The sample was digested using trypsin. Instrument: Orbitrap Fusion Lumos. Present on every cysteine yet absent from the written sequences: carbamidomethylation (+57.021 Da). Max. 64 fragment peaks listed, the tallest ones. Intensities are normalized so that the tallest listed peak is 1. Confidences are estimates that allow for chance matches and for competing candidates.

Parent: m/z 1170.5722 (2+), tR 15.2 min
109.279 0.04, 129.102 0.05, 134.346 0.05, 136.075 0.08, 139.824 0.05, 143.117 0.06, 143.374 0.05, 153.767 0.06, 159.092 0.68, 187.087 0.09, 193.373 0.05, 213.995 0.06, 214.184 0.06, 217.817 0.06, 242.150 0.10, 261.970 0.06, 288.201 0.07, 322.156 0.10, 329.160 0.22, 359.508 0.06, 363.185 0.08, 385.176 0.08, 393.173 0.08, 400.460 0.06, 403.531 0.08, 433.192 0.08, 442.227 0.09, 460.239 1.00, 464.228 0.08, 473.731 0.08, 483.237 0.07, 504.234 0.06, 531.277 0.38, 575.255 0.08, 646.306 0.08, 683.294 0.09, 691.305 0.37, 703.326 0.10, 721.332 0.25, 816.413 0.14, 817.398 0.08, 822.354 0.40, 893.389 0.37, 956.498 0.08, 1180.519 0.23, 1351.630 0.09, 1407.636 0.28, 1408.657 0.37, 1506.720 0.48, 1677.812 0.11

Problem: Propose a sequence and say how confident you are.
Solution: {"AAWYTAGIVGGLSTVAMCAPSEK": "99%"}

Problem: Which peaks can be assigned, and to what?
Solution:
* 363.19 = y3
* 460.24 = y4
* 531.28 = y5
* 691.31 = y6
* 822.35 = y7
* 893.39 = y8
* 1180.52 = y11
* 1407.64 = y14
* 1506.72 = y15
* 329.16 = b3
* 721.33 = b7
* 129.10 = y1-H2O
* 442.23 = y4-H2O
* 575.26 = b5-H2O
* 646.31 = b6-H2O
* 703.33 = b7-H2O
* 816.41 = b8-H2O
* 242.15 = AGI internal
* 393.17 = YTAG internal
* 136.08 = imm. Y
* 159.09 = imm. W

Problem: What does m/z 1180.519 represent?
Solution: Peak m/z 1180.519 -> y11: the last 11 residues (STVAMCAPSEK), charge 1+.

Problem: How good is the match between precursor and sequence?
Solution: The calculated m/z equals 1170.5718; accordingly, the error equals +0.4 ppm.

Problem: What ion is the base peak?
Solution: The signal at m/z 460.239 is annotated y4: the last 4 residues (PSEK), charge 1+.

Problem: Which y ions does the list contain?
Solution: y3, y4, y5, y6, y7, y8, y11, y14 and y15.